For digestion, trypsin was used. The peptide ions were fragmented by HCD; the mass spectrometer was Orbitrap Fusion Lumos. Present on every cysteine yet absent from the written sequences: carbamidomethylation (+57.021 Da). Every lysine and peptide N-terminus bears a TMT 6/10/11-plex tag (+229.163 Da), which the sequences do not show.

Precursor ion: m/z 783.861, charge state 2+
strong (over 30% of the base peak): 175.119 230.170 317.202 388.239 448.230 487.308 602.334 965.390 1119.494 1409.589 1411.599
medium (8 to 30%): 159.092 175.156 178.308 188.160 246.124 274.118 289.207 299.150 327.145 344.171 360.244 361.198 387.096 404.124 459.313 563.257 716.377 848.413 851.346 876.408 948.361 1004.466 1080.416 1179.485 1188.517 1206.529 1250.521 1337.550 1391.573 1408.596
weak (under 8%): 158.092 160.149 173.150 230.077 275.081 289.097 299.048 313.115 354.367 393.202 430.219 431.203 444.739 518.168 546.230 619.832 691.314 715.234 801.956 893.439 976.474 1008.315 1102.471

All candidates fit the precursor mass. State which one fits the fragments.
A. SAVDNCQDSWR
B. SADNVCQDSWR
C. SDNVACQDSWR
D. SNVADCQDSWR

A = SAVDNCQDSWR. Match counts for b and y ions: 19 for A, 15 for B, 13 for C and 13 for D.

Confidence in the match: 99%
Marked peaks:
158.092 → y1-NH3
159.092 → Imm-W
175.119 → y1
230.077 → internal-DN
230.170 → cleaved tag
246.124 → internal-SW-CO
274.118 → internal-SW
275.081 → internal-NC
289.097 → internal-CQ
289.207 → a1
317.202 → b1
344.171 → y2-NH3
360.244 → a2
361.198 → y2
388.239 → b2
404.124 → internal-CQD
430.219 → y3-H2O
431.203 → y3-NH3
448.230 → y3
459.313 → a3
487.308 → b3
518.168 → internal-DNCQ
546.230 → y4-NH3
563.257 → y4
602.334 → b4
691.314 → y5
716.377 → b5
848.413 → a6
851.346 → y6
876.408 → b6
948.361 → y7-NH3
965.390 → y7
976.474 → a7
1004.466 → b7
1080.416 → y8
1102.471 → b8-NH3
1119.494 → b8
1179.485 → y9
1188.517 → b9-H2O
1206.529 → b9
1250.521 → y10